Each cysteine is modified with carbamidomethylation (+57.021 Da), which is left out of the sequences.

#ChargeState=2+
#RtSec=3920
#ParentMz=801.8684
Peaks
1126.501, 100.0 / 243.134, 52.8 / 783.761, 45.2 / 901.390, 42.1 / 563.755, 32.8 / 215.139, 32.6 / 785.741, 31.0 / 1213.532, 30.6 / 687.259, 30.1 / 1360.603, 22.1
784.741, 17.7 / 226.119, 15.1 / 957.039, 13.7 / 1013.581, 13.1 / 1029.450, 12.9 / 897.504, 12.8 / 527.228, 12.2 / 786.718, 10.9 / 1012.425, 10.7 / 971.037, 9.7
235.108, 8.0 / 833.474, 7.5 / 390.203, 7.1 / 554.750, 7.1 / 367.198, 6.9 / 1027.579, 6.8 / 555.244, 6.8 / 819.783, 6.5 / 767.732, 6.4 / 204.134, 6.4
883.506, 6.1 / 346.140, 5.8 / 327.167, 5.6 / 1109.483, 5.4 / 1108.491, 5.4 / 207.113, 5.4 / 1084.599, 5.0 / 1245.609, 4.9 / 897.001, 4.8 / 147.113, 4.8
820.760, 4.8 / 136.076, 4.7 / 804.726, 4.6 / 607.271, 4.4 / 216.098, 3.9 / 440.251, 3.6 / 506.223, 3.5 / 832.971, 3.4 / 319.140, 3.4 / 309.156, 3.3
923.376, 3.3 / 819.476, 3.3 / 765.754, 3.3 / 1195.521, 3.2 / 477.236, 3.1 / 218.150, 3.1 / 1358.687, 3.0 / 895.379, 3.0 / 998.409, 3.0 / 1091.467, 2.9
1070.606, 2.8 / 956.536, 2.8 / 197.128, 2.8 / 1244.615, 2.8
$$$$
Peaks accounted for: y1 = 147.113 | y2 = 204.134 | y3 = 367.198 | y4 = 527.228 | y5 = 687.259 | y7 = 901.390 | y8 = 1029.450 | y9 = 1126.501 | y9^2 = 563.755 | y10 = 1213.532 | y10^2 = 607.271 | y11 = 1360.603 | b2 = 243.134 | b3 = 390.203 | b4 = 477.236 | y8-17 = 1012.425 | y8-18^2 = 506.223 | y9-18 = 1108.491 | y9-17 = 1109.483 | y9-18^2 = 554.750 | y9-17^2 = 555.244 | y10-18 = 1195.521 | a2 = 215.139 | int. FS-28 = 207.113 | int. PQ = 226.119 | int. FS = 235.108 | int. PQT-18 = 309.156 | int. PQT = 327.167 | int. PQTL = 440.251 | Y immonium = 136.076
Peptide call: LEFSPQTLCCYGK 0.99
Mods: only the fixed ones
Intensity explained: 65%
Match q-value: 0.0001
From protein: Histone acetyltransferase p300 (EP300, Q09472)
Precursor neutral mass: 1601.722 Da
Order not shown by the fragments: L1-E2, T7-L8

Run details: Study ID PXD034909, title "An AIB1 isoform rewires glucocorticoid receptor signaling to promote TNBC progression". Origin (species): Homo sapiens. Conditions of this sample: strain: HEK-293T; material: cells; genotype: transient overexpression of murine AIB1 exon 5 skipped isoform (AIB1∆5); time: 24 h after transfection; treatment: pull-down with anti-AIB1 antibody; extract: AIB1 immunoprecipitate. For digestion, trypsin was used. Fragment spectra were generated by HCD and measured on Orbitrap Fusion Lumos.